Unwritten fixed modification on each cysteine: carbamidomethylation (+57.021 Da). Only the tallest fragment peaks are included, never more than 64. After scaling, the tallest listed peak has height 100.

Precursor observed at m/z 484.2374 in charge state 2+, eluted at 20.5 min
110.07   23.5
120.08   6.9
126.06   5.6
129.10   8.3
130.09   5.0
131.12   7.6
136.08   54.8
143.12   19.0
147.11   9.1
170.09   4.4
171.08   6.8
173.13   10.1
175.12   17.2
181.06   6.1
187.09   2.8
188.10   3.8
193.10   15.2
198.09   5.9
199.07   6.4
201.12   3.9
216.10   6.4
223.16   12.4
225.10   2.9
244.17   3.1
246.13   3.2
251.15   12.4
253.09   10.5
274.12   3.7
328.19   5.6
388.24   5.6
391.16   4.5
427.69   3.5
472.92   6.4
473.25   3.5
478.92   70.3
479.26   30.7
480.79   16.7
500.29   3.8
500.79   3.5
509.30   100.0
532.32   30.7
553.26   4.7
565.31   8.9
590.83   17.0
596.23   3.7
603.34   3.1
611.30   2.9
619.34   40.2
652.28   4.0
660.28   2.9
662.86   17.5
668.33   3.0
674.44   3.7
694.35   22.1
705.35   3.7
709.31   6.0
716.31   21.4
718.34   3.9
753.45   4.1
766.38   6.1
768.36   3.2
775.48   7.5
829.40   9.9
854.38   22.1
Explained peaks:
y1+ +R	175.12
y4+ +NYI	565.31
y5+ +E	694.35
y6+ +C	854.38
y6++	427.69
b2+ +LC	274.12
a2+	246.13
immonium Y	136.08
Call: LCENYIR
Certainty: 95%
PTMs: only the fixed ones | Calculated monoisotopic mass: 966.4593 Da | Precursor mass error: +1.0 ppm | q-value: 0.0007 | Taxon: Mus musculus | Neutral mass: 966.460 Da | Order taken from the database: N4-I6

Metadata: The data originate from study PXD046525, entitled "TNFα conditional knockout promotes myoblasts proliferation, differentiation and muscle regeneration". Organism(s): Mus musculus. The study asks how loss of TNFα in muscle affects myoblast differentiation and which proteins in the TNFα pathway change. Primary myoblasts from floxed control and TNFα conditional knockout mice were differentiated for 2 days, and their nuclear and cytoplasmic proteins were profiled separately. Sample conditions: material: primary myoblasts; genotype: floxed control (Tnf flox); time: 2 days differentiation; extract: nuclear protein fraction. Digestion protease: trypsin. Instrument: Orbitrap Exploris 480 (fragmentation by HCD).